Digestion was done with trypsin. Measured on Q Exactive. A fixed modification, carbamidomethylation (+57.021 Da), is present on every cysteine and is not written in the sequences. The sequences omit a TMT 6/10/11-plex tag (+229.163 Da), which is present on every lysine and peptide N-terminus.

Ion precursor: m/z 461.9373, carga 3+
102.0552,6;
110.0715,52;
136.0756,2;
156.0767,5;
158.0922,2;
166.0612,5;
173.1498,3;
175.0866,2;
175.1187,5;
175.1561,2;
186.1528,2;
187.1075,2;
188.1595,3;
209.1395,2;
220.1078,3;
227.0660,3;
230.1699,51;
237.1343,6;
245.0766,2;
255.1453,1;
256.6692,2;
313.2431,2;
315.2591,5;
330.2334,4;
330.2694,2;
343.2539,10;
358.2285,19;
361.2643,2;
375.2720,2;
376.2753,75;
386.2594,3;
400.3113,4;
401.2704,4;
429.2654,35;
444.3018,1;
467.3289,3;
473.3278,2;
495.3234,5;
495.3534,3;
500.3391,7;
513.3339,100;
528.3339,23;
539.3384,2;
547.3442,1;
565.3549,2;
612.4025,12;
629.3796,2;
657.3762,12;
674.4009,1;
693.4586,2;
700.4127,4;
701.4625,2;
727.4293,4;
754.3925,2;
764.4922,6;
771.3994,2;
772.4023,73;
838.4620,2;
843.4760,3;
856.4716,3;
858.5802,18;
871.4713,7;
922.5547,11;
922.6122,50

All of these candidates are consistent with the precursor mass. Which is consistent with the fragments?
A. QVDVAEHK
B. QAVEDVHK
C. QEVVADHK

QAVEDVHK, listed as B.

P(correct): 0.99
Ion assignments: 102.0552: E immonium | 110.0715: H immonium | 209.1395: internal VH-CO | 227.0660: internal ED-H2O | 230.1699: cleaved tag | 237.1343: internal VH | 245.0766: internal ED | 330.2334: a1 | 358.2285: b1 | 376.2753: y1 | 401.2704: a2 | 429.2654: b2 | 495.3234: y2-H2O | 500.3391: a3 | 513.3339: y2 | 528.3339: b3 | 612.4025: y3 | 629.3796: a4 | 657.3762: b4 | 727.4293: y4 | 754.3925: b5-H2O | 772.4023: b5 | 838.4620: y5-H2O | 843.4760: a6 | 856.4716: y5 | 871.4713: b6